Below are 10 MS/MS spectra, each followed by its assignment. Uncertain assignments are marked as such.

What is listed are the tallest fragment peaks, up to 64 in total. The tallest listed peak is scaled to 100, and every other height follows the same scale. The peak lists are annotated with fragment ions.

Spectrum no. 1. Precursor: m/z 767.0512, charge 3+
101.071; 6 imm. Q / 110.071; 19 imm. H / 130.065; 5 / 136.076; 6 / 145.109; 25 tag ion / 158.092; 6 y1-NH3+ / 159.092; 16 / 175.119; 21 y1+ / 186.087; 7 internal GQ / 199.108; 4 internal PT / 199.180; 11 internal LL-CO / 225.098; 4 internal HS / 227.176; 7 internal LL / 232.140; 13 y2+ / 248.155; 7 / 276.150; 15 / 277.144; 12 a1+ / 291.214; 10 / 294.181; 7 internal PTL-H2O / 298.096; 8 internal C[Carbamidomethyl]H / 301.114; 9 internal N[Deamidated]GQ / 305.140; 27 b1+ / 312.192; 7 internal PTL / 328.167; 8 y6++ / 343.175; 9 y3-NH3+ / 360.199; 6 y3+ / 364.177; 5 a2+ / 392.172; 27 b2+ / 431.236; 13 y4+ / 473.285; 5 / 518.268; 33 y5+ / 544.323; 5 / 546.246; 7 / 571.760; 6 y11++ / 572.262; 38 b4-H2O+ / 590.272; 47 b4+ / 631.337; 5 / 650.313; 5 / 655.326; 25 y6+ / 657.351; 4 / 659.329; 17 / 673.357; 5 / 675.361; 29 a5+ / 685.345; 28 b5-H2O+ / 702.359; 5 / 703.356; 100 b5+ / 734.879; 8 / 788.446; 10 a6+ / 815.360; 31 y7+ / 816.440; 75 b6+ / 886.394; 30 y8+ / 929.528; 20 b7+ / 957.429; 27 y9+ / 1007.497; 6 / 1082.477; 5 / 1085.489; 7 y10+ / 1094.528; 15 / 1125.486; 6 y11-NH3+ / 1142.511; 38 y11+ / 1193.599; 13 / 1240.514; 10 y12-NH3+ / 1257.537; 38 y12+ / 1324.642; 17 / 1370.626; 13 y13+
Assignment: [iTRAQ4plex]-C[Carbamidomethyl]SPTLLLLN[Deamidated]GQAAC[Carbamidomethyl]HSAQGR (prob. 0.90)
Elemental formula: C92[13C]3H159N30[15N]O31S2; Theoretical neutral mass: 2298.1331 Da

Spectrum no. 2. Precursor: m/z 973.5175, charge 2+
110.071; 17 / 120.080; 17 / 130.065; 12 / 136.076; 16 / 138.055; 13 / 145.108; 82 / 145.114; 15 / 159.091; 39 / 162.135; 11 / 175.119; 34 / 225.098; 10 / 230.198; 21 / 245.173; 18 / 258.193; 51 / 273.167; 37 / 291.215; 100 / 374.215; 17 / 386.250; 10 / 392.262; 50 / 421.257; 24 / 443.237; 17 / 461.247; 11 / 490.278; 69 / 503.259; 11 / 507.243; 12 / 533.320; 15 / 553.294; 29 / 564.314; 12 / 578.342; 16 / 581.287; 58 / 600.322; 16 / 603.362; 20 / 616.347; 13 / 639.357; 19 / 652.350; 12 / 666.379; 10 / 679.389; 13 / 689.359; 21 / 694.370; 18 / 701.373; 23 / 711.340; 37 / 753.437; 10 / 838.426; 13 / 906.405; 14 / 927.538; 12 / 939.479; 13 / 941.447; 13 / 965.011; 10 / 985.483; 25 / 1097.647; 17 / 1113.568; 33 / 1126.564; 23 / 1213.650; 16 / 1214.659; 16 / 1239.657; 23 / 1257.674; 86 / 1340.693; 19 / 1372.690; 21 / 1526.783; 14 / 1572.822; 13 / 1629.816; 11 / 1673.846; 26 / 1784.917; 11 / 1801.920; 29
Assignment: no peptide assigned

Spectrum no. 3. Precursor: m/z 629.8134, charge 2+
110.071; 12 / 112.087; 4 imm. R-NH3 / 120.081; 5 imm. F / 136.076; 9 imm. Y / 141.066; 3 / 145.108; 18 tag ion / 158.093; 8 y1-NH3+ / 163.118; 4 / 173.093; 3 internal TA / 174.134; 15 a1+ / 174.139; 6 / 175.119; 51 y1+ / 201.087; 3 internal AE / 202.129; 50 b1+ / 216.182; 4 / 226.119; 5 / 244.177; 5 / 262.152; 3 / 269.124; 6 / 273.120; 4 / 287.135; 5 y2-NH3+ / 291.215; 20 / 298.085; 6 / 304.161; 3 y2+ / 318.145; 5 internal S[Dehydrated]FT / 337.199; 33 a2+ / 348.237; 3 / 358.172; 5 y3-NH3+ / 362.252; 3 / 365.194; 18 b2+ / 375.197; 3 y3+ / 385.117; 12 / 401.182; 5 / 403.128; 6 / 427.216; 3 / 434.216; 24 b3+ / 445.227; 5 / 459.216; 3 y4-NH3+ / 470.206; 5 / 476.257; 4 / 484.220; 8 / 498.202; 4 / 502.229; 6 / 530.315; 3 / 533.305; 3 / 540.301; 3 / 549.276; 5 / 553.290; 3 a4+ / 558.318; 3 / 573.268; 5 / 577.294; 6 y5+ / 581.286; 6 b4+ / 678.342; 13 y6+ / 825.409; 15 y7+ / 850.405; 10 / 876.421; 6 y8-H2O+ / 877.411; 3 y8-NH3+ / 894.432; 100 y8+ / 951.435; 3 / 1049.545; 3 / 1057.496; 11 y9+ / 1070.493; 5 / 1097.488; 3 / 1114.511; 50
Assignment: [iTRAQ4plex]-GYS[Dehydrated]FTTTAER (prob. 0.90)
Elemental formula: C53[13C]3H83N14[15N]O18; Theoretical neutral mass: 1257.6112 Da; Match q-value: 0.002

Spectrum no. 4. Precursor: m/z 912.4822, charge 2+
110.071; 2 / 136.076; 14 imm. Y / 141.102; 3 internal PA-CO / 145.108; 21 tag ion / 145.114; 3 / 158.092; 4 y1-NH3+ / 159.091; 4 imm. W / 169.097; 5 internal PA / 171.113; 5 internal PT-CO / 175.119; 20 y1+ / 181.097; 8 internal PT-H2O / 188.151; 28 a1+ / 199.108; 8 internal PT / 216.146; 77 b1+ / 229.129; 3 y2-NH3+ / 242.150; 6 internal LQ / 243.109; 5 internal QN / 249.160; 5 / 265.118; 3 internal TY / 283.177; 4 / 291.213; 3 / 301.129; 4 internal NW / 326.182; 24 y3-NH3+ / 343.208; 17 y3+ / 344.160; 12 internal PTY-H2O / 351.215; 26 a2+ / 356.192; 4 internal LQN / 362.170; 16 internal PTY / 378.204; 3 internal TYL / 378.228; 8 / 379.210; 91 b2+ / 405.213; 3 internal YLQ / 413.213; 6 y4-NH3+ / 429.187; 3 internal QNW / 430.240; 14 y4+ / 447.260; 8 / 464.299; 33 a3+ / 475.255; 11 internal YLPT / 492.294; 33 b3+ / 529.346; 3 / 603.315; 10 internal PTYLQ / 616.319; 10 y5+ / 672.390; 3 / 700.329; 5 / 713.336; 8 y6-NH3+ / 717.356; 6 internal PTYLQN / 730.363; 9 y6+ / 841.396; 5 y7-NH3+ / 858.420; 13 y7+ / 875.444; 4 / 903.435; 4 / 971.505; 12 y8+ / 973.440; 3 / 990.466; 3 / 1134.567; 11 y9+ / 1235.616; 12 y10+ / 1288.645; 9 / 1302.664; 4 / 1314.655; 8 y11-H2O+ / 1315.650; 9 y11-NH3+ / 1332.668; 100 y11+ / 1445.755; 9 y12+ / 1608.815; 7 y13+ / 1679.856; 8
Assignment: [iTRAQ4plex]-AYLPTYLQNWSPAR (prob. 0.99)
Elemental formula: C83[13C]3H126N21[15N]O22; Theoretical neutral mass: 1822.9488 Da; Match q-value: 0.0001

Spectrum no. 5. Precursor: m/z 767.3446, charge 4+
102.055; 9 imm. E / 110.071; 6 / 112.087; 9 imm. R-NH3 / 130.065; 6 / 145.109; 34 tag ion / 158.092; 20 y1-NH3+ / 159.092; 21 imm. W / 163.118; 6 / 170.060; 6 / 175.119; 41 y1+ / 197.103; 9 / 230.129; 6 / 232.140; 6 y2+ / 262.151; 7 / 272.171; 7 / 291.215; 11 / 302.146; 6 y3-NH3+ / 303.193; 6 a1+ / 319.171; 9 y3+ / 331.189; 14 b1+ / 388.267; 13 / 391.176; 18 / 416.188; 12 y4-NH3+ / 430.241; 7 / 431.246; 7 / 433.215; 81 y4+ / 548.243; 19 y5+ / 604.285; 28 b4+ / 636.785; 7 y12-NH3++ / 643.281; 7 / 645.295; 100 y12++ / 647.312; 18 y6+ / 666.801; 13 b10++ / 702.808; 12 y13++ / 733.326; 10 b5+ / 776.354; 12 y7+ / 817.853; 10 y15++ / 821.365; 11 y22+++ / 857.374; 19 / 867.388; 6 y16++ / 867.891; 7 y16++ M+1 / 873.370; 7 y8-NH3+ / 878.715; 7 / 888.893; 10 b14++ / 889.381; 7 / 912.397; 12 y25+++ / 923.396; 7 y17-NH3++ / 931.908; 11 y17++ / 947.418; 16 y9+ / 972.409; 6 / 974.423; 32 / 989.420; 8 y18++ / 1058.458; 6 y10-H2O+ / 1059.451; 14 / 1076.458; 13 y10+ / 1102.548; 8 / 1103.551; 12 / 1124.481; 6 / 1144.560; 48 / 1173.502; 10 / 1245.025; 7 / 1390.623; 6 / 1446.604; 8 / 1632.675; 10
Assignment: [iTRAQ4plex]-WASDEQARDEVTEDGREGNEVDNSGR as its M+1 isotope (prob. 0.99)
Elemental formula: C119[13C]3H189N40[15N]O52; Theoretical neutral mass: 3064.3476 Da; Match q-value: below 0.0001

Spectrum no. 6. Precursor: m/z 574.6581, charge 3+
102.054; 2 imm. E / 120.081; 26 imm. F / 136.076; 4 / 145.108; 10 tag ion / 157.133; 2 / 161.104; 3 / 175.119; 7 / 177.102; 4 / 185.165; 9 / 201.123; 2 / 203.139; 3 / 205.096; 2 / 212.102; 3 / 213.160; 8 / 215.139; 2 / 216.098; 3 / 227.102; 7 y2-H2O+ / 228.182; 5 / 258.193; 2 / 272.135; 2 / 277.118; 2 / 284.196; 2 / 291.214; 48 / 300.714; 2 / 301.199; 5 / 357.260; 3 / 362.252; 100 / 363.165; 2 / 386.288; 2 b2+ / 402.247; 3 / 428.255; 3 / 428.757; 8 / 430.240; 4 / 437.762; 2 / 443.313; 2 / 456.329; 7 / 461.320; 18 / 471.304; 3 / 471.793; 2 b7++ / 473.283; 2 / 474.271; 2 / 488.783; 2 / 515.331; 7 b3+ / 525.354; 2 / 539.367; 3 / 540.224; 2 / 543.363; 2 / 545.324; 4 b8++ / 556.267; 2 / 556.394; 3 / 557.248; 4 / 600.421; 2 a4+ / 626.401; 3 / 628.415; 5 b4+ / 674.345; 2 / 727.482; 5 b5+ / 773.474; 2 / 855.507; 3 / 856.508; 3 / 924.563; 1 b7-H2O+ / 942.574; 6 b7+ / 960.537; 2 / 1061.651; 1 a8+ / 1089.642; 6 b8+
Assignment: LK[iTRAQ4plex]EIVTNFLAGFEP (prob. 0.75)

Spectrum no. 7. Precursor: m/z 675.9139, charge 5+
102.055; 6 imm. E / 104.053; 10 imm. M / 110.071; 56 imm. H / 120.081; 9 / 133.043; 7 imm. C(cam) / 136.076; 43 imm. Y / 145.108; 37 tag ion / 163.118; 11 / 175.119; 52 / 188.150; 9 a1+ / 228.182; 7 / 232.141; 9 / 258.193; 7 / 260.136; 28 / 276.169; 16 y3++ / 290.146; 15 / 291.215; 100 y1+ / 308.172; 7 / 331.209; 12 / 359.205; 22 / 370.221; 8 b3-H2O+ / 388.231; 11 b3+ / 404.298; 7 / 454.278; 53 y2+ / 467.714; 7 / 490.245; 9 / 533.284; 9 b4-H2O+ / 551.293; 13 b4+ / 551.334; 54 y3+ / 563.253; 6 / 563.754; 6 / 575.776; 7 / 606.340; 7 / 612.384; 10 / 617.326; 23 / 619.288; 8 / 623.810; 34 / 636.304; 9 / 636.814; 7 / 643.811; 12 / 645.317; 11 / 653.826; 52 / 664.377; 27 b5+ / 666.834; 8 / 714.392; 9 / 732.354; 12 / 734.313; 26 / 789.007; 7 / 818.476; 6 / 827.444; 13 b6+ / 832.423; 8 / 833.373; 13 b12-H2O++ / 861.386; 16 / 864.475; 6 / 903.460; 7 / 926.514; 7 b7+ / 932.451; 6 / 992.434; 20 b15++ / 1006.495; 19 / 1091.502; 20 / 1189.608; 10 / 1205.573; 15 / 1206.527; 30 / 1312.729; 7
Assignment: [iTRAQ4plex]-AATYLYVC[Carbamidomethyl]HYC[Carbamidomethyl]HEGNHQDTLNMPYK[iTRAQ4plex] as its M+2 isotope (prob. 0.75); alternatively [iTRAQ4plex]-AATYLYVC[Carbamidomethyl]HYC[Carbamidomethyl]HEGNHQDTLN[Deamidated]MPYK[iTRAQ4plex] as its M+1 isotope (prob. 0.10)

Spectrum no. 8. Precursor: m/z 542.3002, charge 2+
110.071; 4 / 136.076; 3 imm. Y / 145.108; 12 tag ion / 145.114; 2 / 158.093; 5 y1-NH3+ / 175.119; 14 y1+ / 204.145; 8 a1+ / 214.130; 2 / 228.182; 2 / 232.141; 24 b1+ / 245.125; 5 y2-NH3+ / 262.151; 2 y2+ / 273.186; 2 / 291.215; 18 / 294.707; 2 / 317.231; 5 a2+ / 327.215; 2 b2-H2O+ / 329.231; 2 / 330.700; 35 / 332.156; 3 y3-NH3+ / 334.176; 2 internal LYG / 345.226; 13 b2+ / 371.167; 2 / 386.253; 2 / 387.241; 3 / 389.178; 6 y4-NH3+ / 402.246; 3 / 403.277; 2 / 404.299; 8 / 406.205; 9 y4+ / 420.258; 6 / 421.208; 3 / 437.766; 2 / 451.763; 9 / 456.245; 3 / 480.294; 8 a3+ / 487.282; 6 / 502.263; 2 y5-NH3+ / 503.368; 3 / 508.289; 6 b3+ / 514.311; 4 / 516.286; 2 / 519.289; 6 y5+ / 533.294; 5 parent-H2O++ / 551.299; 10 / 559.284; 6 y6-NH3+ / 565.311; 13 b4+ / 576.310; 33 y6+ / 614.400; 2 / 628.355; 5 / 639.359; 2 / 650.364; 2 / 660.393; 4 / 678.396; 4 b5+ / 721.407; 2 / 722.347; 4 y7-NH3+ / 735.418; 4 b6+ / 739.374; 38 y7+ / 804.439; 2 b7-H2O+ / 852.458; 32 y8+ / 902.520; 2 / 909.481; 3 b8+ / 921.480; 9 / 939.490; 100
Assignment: [iTRAQ4plex]-SLYGLGSSR (prob. 0.99)
Elemental formula: C44[13C]3H78N13[15N]O15; Theoretical neutral mass: 1082.5842 Da; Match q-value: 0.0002

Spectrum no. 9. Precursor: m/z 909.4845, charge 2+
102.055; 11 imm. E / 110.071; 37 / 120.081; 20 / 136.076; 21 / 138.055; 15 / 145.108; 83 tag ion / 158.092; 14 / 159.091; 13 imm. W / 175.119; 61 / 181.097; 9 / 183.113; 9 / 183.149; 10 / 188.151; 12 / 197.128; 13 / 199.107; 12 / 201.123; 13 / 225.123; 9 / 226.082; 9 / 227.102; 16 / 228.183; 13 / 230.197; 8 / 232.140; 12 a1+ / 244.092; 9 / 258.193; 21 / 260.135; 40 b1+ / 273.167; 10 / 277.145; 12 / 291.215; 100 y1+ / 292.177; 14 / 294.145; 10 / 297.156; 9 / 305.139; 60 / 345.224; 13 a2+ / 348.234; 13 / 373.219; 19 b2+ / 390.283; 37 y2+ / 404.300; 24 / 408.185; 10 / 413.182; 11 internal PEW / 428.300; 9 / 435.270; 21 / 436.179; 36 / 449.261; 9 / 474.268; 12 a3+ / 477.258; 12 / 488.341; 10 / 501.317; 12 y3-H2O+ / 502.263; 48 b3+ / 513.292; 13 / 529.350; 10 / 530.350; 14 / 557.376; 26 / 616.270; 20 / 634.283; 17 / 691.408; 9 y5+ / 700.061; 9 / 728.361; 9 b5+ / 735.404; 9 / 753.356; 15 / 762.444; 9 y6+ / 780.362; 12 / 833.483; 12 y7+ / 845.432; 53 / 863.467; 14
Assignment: [iTRAQ4plex]-N[Deamidated]LEPEWAAAATEVK[iTRAQ4plex] (prob. 0.99)
Elemental formula: C76[13C]6H128N18[15N]2O26; Theoretical neutral mass: 1816.9451 Da; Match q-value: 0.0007

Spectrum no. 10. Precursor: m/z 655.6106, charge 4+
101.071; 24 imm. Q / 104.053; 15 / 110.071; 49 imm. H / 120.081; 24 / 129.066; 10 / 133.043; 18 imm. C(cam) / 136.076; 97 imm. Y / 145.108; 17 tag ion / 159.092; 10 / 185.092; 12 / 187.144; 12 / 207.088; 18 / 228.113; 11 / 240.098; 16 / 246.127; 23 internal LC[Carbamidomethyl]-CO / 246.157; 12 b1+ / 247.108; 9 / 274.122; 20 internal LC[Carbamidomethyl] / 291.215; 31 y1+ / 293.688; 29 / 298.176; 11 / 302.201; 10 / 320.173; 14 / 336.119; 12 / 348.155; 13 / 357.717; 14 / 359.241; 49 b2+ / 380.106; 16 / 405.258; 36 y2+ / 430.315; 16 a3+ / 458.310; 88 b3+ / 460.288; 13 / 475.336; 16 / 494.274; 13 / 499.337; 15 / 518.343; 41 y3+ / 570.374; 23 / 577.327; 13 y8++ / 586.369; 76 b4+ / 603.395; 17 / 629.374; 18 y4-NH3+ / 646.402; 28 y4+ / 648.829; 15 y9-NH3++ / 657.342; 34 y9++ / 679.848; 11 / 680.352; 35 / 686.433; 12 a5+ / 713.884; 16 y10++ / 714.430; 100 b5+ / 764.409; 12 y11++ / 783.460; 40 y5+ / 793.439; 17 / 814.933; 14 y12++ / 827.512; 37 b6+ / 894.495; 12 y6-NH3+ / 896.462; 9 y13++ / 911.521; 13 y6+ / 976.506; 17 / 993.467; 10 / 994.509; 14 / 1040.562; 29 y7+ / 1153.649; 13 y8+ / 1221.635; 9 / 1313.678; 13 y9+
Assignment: [iTRAQ4plex]-TLVQQLYTTLC[Carbamidomethyl]IEQHQLNK[iTRAQ4plex] as its M+1 isotope (prob. 0.99)
Elemental formula: C110[13C]6H192N30[15N]2O34S; Theoretical neutral mass: 2617.4141 Da; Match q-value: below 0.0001

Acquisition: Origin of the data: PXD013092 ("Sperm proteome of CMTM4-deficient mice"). Taxonomy: Mus musculus. Cmtm4 knockout mice made by CRISPR-Cas9 show male infertility. Sperm proteins from pooled knockout and wild-type mice were compared by iTRAQ-labelled quantitative proteomics. Sample conditions: material: sperm; itraq mix: Cmtm4 knockout and wild type. The proteins underwent trypsin digestion. MS instrument: Q Exactive.